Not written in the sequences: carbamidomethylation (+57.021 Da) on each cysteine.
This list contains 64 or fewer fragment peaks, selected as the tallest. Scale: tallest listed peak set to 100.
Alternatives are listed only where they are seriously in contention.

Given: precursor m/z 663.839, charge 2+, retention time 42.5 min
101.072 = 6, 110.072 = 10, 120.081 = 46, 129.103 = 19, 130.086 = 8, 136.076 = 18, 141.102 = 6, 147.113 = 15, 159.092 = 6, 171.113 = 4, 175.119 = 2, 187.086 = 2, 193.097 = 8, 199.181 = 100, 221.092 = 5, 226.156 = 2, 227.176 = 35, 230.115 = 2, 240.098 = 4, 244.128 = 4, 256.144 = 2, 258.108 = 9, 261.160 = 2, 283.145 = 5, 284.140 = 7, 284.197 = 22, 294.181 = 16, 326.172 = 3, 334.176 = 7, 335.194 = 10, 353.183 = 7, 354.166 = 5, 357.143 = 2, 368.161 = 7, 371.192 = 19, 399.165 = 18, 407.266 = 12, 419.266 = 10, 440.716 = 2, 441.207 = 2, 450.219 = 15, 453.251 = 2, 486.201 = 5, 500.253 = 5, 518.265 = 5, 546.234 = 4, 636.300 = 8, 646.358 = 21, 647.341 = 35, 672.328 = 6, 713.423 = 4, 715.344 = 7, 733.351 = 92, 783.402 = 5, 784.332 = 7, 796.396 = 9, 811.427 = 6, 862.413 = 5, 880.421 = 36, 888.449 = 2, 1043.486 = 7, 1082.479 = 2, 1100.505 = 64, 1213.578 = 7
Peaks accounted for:
y1 147.11
y3 335.19
y4 450.22
y5 636.30
y6 733.35
y7 880.42
y7^2+ 440.72
y8 1043.49
y9 1100.51
b2 227.18
b3 284.20
y1-H2O 129.10
y1-NH3 130.09
y6-H2O 715.34
y7-H2O 862.41
a2 199.18
internal-LG 171.11
internal-GY-CO 193.10
internal-GY 221.09
internal-PW-CO 256.14
internal-PW 284.14
internal-LGY 334.18
internal-GYF 368.16
internal-PWD 399.17
internal-PWDS 486.20
internal-FPWD 546.23
imm(F) 120.08
imm(Y) 136.08
imm(W) 159.09
Putative peptide: LLGYFPWDSTK (firm)
Modified residues: none | Theoretical neutral mass: 1325.6656 Da | Bond coverage: 8 of 10 | Source protein: TBC1 domain family member 15 (TBC1D15, Q8TC07) | Protein's organism: Homo sapiens | Precursor neutral mass: 1325.663 Da | Residues whose order the peaks leave open: S9-T10

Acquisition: Biological source: Homo sapiens. Sample conditions: run type: fraction series; strain: MHCC97H; material: cells; health: hepatocellular carcinoma; method: Q Exactive, data-dependent LC-MS/MS; fraction: fraction 19. How were the ions fragmented? By HCD.